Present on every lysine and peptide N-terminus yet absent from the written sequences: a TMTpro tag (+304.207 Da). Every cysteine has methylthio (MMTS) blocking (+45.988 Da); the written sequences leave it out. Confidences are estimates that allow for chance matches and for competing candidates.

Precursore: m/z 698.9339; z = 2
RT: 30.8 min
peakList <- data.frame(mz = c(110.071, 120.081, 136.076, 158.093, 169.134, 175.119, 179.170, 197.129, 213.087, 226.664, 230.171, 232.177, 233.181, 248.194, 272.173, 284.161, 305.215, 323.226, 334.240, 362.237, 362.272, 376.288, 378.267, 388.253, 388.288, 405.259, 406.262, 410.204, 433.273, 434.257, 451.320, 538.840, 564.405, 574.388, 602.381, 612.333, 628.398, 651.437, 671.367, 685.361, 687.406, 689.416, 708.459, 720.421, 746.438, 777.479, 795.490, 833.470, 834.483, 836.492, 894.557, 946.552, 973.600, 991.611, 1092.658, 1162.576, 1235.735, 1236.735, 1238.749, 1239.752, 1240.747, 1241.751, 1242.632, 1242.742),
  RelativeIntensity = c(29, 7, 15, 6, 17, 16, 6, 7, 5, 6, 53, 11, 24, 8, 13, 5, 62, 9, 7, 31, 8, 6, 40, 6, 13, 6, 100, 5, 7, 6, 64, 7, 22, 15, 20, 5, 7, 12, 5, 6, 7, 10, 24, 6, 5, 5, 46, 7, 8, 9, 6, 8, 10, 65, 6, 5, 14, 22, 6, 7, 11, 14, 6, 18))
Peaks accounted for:
m/z 451.320: y1 +K
m/z 564.405: y2 +L
m/z 651.437: y3 +S
m/z 708.459: y4 +G
m/z 795.490: y5 +S
m/z 894.557: y6 +V
m/z 991.611: y7 +P
m/z 406.262: b1 +T
m/z 602.381: b3 +PV
m/z 689.416: b4 +S
m/z 746.438: b5 +G
m/z 833.470: b6 +S
m/z 946.552: b7 +L
m/z 777.479: y5-18
m/z 973.600: y7-18
m/z 378.267: a1
m/z 574.388: a3
m/z 169.134: int(PV-28)
m/z 197.129: int(PV)
m/z 284.161: int(PVS)
m/z 305.215: whole tag
Proposed peptides: {"TPVSGSLK": "99%"}
Formula: C50[13C]14H111N11[15N]4O18
Precursor error: -3.6 ppm
Matched intensity: 54%
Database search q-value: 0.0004
Protein: THO complex subunit 2 (THOC2, Q8NI27)
Position in protein: 1385-1392
Organism: Homo sapiens
Precursor neutral mass: 1395.853 Da

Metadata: The sample material stems from Homo sapiens. Recorded for this sample: strain: LNCaP; material: nuclear lysate. Proteins were cut into peptides with trypsin. Acquired on Orbitrap Exploris 480 with HCD.